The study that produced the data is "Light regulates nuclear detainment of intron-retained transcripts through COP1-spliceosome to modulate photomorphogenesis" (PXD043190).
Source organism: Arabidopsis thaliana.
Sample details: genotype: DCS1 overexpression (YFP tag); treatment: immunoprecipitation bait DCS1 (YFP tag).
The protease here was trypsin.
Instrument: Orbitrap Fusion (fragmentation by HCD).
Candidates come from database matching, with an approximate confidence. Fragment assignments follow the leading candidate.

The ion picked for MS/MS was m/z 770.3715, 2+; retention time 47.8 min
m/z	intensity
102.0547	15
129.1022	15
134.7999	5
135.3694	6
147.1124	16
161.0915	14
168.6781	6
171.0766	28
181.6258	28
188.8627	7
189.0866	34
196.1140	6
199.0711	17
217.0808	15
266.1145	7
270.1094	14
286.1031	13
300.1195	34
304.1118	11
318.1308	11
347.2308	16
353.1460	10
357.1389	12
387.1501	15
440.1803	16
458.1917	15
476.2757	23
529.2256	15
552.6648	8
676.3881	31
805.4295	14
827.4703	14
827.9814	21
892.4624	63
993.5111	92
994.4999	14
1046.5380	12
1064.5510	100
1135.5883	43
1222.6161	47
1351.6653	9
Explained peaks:
mz,ion
147.1124,y1 +K
347.2308,y3 +SL
476.2757,y4 +E
676.3881,y6 +SI
805.4295,y7 +E
892.4624,y8 +S
993.5111,y9 +T
1064.5510,y10 +A
1135.5883,y11 +A
1222.6161,y12 +S
1351.6653,y13 +E
189.0866,b2 +TS
318.1308,b3 +E
129.1022,y1-H2O
1046.5380,y10-H2O
171.0766,b2-H2O
300.1195,b3-H2O
387.1501,b4-H2O
458.1917,b5-H2O
529.2256,b6-H2O
161.0915,a2
199.0711,int. SE-H2O
217.0808,int. SE
286.1031,int. SES-H2O
304.1118,int. SES
102.0547,imm. E
Rank 1: TSESAATSESIESLK (prob. 99%)
Mods: none
Chemical formula: C62H106N16O29
Calculated mass: 1538.7312 Da
Matched intensity: 81%
Backbone bonds with an ion: 11 of 14
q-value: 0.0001
Specificity: one end was not made by the enzyme
Order not fixed by the main ion series: T1-S2, S10-I11, S13-L14